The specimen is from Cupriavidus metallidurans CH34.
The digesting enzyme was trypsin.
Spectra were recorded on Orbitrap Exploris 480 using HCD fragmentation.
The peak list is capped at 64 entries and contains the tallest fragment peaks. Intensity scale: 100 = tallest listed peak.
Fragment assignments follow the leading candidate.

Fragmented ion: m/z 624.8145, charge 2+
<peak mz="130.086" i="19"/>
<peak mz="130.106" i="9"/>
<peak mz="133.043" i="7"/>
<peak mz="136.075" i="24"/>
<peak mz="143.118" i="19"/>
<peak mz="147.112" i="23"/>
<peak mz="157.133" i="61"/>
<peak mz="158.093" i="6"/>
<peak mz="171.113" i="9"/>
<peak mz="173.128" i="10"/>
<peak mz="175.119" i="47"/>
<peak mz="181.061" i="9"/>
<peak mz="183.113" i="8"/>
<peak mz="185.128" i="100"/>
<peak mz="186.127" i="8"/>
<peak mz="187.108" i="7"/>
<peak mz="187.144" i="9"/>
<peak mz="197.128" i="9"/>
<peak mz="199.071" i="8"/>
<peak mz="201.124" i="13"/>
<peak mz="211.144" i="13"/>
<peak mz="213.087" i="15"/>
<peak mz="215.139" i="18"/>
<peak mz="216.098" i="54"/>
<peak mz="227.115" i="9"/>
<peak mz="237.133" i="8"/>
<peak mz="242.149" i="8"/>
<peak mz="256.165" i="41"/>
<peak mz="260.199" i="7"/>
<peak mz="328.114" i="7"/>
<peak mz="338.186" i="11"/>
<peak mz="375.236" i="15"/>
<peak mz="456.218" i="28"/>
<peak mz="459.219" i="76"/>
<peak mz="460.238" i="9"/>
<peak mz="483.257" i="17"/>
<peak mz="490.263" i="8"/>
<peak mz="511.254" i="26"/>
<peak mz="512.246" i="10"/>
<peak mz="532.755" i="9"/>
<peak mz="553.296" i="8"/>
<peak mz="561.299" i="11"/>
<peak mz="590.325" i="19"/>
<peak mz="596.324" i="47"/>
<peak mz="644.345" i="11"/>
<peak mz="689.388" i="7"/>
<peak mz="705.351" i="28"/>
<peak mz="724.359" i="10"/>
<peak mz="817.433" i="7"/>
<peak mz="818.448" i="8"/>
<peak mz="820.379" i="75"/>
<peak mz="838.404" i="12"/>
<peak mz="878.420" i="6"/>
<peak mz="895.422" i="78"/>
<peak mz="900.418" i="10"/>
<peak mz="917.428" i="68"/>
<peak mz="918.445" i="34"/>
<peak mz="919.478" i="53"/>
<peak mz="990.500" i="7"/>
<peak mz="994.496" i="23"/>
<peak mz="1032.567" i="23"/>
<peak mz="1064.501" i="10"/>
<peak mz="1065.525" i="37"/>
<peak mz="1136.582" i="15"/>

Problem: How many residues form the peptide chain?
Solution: Residues: 11.

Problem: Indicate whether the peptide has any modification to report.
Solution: Yes. Modification(s): deamidation on N5.

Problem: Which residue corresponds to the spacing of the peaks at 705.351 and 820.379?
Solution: Measured gap 115.028 versus residue mass 115.027: a match to asparagine (N) with deamidation.

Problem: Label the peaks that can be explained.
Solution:
| m/z | ion |
|---|---|
| 175.119 | y1 |
| 590.325 | y5 |
| 705.351 | y6 |
| 820.379 | y7 |
| 917.428 | y8 |
| 459.219 | y8(2+) |
| 1064.501 | y9 |
| 532.755 | y9(2+) |
| 185.128 | b2 |
| 158.093 | y1-NH3 |
| 157.133 | a2 |
| 328.114 | int(PN[Deamidated]D) |

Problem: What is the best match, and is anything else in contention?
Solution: ALFPN[Deamidated]DTVQSR, 0.99

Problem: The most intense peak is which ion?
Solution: m/z 185.128 is b2: the first 2 residues (AL), charge 1+.

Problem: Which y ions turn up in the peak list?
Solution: y1, y5, y6, y7, y8 and y9.